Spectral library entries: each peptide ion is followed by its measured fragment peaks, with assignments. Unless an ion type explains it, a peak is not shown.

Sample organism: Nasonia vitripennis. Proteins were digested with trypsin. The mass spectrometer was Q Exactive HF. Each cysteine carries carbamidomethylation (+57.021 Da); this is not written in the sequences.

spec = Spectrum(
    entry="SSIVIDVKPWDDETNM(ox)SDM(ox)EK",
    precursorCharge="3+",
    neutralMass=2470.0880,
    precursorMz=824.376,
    data={175.071: (13, "b2"), 270.144: (100, "b3-H2O"), 288.154: (67, "b3"), 328.186: (35, "internal VID"), 359.229: (13, "a4"), 387.223: (43, "b4"), 423.190: (12, "y3"), 427.254: (13, "internal VIDV"), 625.245: (14, "y5"), 847.351: (12, "y14-CH4SO²⁺"), 879.347: (21, "y14²⁺"), 886.318: (15, "y7"), 896.885: (11, "y15-CH4SO²⁺"), 928.884: (22, "y15²⁺"), 986.398: (24, "y16²⁺"), 987.378: (22, "y8"), 1010.943: (20, "y17-CH4SO²⁺"), 1034.432: (14, "y17-NH3²⁺"), 1042.938: (34, "y17²⁺"), 1043.442: (48, "y17²⁺ iso1"), 1092.476: (25, "y18²⁺"), 1231.431: (9, "y10"), 1565.607: (37, "y13-CH4SO"), 1629.600: (61, "y13")}
)
Match confidence: 0.90

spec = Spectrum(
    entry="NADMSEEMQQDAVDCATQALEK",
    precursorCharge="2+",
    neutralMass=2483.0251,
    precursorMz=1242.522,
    data={186.088: (30, "b2"), 258.144: (5, "y2-H2O"), 276.155: (15, "y2"), 301.115: (25, "b3"), 389.238: (25, "y3"), 432.153: (16, "b4"), 460.275: (40, "y4"), 502.159: (5, "b5-NH3"), 519.184: (15, "b5"), 588.334: (15, "y5"), 630.218: (7, "b6-H2O"), 648.233: (7, "b6"), 689.379: (31, "y6"), 759.257: (7, "b7-H2O"), 760.246: (12, "b7-NH3"), 760.415: (16, "y7"), 777.266: (28, "b7"), 891.283: (7, "b8-NH3"), 908.312: (21, "b8"), 920.454: (40, "y8"), 1035.472: (100, "y9"), 1134.539: (45, "y10"), 1205.586: (41, "y11"), 1320.606: (58, "y12"), 1430.644: (13, "y13-H2O"), 1431.639: (37, "y13-NH3"), 1448.652: (34, "y13"), 1558.693: (5, "y14-H2O"), 1559.702: (34, "y14-NH3"), 1576.738: (36, "y14"), 1707.766: (50, "y15"), 1836.803: (20, "y16"), 1965.847: (7, "y17"), 2052.873: (19, "y18")}
)
Match confidence: 0.99

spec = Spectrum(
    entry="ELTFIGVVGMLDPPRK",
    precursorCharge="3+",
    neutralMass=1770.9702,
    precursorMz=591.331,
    data={129.102: (4, "y1-H2O"), 157.097: (3, "internal GV"), 171.113: (1, "internal IG"), 215.139: (28, "a2"), 221.128: (14, "internal TF-CO"), 225.123: (5, "b2-H2O"), 233.164: (6, "internal FI-CO"), 243.134: (7, "b2"), 249.123: (10, "internal TF"), 249.163: (9, "y4²⁺"), 256.165: (3, "internal GVV"), 261.160: (2, "internal FI"), 270.180: (5, "internal IGV"), 288.136: (2, "internal VGM"), 313.187: (3, "internal GVVG"), 318.180: (3, "internal FIG"), 326.171: (12, "b3-H2O"), 344.185: (2, "b3"), 351.212: (4, "internal PPR"), 362.207: (2, "internal LTF"), 400.266: (3, "y3"), 401.217: (2, "internal VGML"), 417.178: (3, "internal GMLD"), 417.248: (2, "internal FIGV"), 457.247: (3, "y8²⁺"), 473.238: (6, "b4-H2O"), 497.318: (100, "y4"), 506.780: (4, "y9²⁺"), 584.825: (6, "y11²⁺"), 612.347: (7, "y5"), 641.368: (4, "y12²⁺"), 643.345: (2, "b6-H2O"), 725.427: (6, "y6"), 856.469: (4, "y7"), 913.490: (21, "y8"), 1012.561: (10, "y9"), 1168.655: (6, "y11"), 1281.728: (2, "y12")}
)
Match confidence: 0.99